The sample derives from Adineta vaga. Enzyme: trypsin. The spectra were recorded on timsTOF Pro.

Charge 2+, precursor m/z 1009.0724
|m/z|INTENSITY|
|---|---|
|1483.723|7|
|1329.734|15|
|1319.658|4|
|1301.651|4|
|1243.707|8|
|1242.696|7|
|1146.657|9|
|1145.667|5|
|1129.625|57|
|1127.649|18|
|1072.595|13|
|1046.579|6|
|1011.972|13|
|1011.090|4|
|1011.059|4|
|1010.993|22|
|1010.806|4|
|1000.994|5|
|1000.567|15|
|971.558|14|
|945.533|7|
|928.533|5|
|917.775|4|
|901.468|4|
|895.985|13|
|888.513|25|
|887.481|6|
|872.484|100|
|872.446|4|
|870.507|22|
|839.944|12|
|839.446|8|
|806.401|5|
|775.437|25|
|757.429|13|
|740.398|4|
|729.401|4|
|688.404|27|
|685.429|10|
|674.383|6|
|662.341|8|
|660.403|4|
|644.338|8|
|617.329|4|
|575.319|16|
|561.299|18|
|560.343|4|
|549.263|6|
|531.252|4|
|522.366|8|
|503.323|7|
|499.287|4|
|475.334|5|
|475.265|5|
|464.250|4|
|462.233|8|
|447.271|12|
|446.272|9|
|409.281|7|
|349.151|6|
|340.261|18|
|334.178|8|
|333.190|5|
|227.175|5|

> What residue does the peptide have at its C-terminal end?
Arginine (R)

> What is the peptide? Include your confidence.
IILYGQSIGTVPTIDLASR (near certain, 99%)

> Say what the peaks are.
b2 (227.175), y3 (333.190), int. LYG (334.178), b3 (340.261), int. YGQ (349.151), y4 (446.272), int. LYGQ (462.233), b4 (503.323), b5 (560.343), y5 (561.299), y6 (674.383), b6 (688.404), y14²⁺ (729.401), b7-H2O (757.429), b7 (775.437), y16²⁺ (839.446), y16²⁺ 13C (839.944), b8-H2O (870.507), y8 (872.484), y17-NH3²⁺ (887.481), b8 (888.513), y17²⁺ (895.985), b9 (945.533), y9 (971.558), prec-NH3²⁺ (1000.567), b10 (1046.579), y10 (1072.595), b11-H2O (1127.649), y11 (1129.625), b11 (1145.667), b12 (1242.696), b12 13C (1243.707), y13 (1329.734)

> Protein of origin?
palmitoyl-protein hydrolase (EDS130_LOCUS17346, A0A814KBX6, Adineta ricciae), residues 200 to 218; number of other genes with the same peptide: 6.

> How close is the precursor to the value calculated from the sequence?
m/z calculated: 1009.0700. Resulting error: +2.3 ppm.

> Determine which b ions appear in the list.
b2, b3, b4, b5, b6, b7, b8, b9, b10, b11 and b12.